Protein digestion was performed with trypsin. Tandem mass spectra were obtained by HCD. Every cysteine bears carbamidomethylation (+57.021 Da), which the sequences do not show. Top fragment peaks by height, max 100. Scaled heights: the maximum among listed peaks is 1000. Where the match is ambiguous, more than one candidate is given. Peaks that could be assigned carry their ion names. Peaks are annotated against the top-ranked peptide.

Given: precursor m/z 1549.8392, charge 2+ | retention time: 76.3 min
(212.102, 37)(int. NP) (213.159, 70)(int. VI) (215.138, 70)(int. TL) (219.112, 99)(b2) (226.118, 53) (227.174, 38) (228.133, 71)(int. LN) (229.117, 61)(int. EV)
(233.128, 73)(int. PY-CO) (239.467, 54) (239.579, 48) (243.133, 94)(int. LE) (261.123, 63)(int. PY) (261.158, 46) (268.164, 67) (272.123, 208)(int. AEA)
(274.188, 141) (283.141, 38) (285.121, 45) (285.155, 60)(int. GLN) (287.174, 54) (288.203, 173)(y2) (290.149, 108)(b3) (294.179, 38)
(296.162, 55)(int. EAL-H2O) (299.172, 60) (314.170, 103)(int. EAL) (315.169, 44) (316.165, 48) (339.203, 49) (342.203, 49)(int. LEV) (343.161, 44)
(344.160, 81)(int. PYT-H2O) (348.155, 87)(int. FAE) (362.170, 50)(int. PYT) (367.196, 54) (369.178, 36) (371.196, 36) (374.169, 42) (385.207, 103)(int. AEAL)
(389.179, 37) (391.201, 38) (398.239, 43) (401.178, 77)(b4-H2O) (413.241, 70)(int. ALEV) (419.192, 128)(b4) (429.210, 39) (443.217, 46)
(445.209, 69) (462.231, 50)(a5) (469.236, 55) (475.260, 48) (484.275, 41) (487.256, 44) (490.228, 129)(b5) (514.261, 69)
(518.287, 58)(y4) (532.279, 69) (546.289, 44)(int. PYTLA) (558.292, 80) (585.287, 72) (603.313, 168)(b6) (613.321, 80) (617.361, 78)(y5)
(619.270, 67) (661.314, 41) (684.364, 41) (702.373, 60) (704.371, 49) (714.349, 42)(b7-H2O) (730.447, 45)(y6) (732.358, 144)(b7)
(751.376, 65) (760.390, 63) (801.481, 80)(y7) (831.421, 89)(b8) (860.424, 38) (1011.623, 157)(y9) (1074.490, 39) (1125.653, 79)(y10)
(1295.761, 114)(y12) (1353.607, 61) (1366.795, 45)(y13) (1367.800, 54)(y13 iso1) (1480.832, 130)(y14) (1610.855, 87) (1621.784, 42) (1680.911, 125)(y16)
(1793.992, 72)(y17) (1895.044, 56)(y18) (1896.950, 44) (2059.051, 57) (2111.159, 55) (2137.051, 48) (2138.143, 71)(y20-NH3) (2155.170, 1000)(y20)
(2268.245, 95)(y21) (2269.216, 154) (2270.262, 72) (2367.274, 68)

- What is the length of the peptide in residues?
  29 residues.

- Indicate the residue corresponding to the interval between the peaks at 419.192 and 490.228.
  gap=71.036; residue=alanine (A); residue mass=71.037

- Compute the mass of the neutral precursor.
  With 1.00728 as the proton mass, (m/z − 1.00728) × 2 = 3097.664 Da.

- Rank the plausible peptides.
  AFAEALEVIPYTLAENAGLNPIAIVTELR
Confidence: near certain

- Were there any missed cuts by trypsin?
  None present.

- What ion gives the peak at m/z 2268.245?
  m/z 2268.245 = y21; the last 21 residues (IPYTLAENAGLNPIAIVTELR), charge 1+.